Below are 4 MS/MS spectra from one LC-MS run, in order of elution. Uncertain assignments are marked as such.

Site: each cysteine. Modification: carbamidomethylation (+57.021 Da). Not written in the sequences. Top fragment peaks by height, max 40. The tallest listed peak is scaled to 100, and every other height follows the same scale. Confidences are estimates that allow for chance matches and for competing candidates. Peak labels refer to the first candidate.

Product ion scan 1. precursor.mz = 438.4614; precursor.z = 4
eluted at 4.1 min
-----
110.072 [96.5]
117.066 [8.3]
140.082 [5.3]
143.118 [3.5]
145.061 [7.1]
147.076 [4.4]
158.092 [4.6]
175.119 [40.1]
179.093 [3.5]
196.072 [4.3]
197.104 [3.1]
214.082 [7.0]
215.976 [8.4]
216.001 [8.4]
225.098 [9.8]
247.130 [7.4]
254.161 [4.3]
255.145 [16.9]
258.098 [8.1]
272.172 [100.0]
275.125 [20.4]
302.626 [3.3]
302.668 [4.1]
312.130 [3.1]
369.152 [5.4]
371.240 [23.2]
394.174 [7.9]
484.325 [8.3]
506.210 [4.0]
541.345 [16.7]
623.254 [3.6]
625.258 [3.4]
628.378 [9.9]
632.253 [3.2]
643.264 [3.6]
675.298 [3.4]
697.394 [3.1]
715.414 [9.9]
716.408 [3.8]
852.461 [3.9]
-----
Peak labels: 175.119 y1 +R, 272.172 y2 +P, 371.240 y3 +V, 484.325 y4 +L, 541.345 y5 +G, 632.253 b6, 158.092 y1-NH3, 254.161 y2-H2O, 255.145 y2-NH3
Leading candidate: TQTGDEAYNDNGLVPR via the M+1 peak
Posterior probability: 80%
Runners-up: TQTGDEAYNDN[Deamidated]GLVPR - 5%
A deamidated peptide is hard to tell from a heavier isotope of the unmodified one.

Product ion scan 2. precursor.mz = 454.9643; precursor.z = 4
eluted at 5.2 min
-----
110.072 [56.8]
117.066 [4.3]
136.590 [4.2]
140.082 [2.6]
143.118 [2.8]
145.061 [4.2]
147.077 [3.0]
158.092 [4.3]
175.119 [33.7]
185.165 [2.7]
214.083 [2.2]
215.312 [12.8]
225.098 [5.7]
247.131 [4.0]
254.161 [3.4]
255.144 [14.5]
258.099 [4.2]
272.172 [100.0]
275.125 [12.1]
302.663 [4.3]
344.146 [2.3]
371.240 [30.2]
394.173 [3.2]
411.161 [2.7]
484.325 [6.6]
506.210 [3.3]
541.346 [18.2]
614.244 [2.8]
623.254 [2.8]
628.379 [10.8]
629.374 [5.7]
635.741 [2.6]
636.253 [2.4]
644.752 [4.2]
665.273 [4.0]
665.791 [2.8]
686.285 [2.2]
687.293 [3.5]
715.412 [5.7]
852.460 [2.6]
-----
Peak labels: 175.119 y1 +R, 272.172 y2 +P, 136.590 y2++, 371.240 y3 +V, 158.092 y1-NH3, 254.161 y2-H2O, 255.144 y2-NH3, 117.066 internal GS-CO, 145.061 internal GS
Leading candidate: AAMPQQSENAADGSSVPR via the M+1 peak
Posterior probability: 60%
Runners-up: something unlisted - 40%

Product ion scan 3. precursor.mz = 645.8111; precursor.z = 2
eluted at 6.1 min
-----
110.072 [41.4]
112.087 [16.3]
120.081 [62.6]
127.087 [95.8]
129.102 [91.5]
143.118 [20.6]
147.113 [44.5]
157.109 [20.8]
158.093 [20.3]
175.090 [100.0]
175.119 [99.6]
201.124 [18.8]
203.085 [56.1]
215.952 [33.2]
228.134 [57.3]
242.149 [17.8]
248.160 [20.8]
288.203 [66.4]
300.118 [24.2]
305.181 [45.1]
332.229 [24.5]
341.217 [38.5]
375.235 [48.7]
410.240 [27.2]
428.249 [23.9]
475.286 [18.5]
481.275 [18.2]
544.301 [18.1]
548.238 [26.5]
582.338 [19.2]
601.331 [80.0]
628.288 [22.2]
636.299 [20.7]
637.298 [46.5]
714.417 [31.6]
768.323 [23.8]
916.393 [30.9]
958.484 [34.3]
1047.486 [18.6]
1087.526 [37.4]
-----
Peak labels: 147.113 y1 +K, 332.229 y3 +GK, 601.331 y6 +GPD, 714.417 y7 +I, 958.484 y9 +DE, 1087.526 y10 +E, 203.085 b2 +AM, 129.102 y1-H2O, 175.090 a2, 636.299 precursor-H2O++
Leading candidate: AMEDEIGPDGKK via the M+1 peak
Posterior probability: 99%

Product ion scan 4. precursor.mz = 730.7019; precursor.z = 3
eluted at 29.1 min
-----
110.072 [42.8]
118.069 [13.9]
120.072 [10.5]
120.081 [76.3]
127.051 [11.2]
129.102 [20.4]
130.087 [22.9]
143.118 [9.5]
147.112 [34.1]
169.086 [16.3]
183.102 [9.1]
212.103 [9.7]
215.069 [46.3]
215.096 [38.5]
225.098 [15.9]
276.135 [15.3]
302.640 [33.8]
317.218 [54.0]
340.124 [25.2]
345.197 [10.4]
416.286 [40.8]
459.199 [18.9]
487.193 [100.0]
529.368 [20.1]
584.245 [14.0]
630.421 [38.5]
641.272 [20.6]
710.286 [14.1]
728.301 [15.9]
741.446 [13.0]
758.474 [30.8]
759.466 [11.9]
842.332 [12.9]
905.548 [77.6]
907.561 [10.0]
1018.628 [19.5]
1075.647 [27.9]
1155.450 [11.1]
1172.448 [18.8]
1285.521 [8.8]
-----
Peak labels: 147.112 y1 +K, 317.218 y3 +GL, 416.286 y4 +V, 529.368 y5 +I, 630.421 y6 +T, 758.474 y7 +Q, 905.548 y8 +F, 1018.628 y9 +L, 1075.647 y10 +G, 225.098 b2 +HS, 340.124 b3 +D, 487.193 b4 +F, 584.245 b5 +P, 641.272 b6 +G, 728.301 b7 +S, 842.332 b8 +N, 1172.448 b12, 129.102 y1-H2O, 130.087 y1-NH3, 741.446 y7-NH3, 710.286 b7-H2O, 459.199 a4, 276.135 internal FQ, 110.072 imm H, 120.081 imm F
Leading candidate: HSDFPGSNN[Deamidated]GTGLFQTIVGLK
Posterior probability: 90%

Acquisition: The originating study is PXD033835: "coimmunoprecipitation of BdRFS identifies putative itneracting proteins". The analysed material came from Brachypodium distachyon. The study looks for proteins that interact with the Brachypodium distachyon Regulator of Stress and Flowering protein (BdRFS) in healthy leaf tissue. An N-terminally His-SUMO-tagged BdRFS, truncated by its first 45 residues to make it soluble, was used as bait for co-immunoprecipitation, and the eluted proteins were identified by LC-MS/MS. The sample: material: leaf; health: healthy; extract: co-immunoprecipitation eluate, in-gel trypsin digest. enzyme=trypsin. The instrument in this experiment was Q Exactive HF; ions were fragmented by HCD.